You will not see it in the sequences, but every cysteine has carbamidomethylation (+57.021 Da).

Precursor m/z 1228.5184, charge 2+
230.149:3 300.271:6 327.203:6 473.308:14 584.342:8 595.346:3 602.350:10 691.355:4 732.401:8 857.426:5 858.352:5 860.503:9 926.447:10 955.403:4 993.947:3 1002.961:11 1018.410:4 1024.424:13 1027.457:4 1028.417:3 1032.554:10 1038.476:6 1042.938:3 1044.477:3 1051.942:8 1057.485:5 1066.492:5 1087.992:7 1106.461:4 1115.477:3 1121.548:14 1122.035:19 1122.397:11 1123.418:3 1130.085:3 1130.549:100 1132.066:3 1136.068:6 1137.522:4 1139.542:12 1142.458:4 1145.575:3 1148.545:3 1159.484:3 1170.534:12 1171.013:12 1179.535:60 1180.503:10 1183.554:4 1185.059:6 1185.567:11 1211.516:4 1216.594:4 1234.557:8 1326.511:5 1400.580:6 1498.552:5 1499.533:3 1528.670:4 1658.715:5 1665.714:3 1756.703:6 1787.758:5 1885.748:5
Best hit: IAAPELHKGDS[+79.9663]DS[+79.9663]EEDEPTKK
Conf.: 90%
Modifications: phosphorylation on S11 and phosphorylation on S13
Monoisotopic mass: 2455.0193 Da
Precursor error: +1.2 ppm
Cleavages seen: 7 of 20
Protein: Proline-rich protein PRCC (PRCC, Q92733)
Residues: 147-167
Fragment assignments:
473.308	y4
602.350	y5
1142.458	y9
595.346	b6
732.401	b7
860.503	b8
1032.554	b10
584.342	y5-H2O
1044.477	y9-H3PO4
1326.511	y11-H3PO4
1498.552	y13-H3PO4
1051.942	y18-H3PO4^2
1216.594	b12-H3PO4
1756.703	b16-H3PO4
1885.748	b17-H3PO4
1106.461	b20-H3PO4^2
1179.535	precursor-H3PO4^2
327.203	internal PTK

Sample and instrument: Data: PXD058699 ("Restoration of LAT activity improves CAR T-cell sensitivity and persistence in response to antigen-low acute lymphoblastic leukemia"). Material from Homo sapiens was analysed. Conditions of this sample: strain: Jurkat (CD22BBz CAR clone) co-incubated with NALM6; material: cells; time: 15 min co-incubation; extract: phosphopeptides (TiO2 and Fe-NTA enrichment); fraction: high pH fraction 5. The proteins underwent trypsin digestion. Note that the data were acquired on Q Exactive HF-X with HCD fragmentation.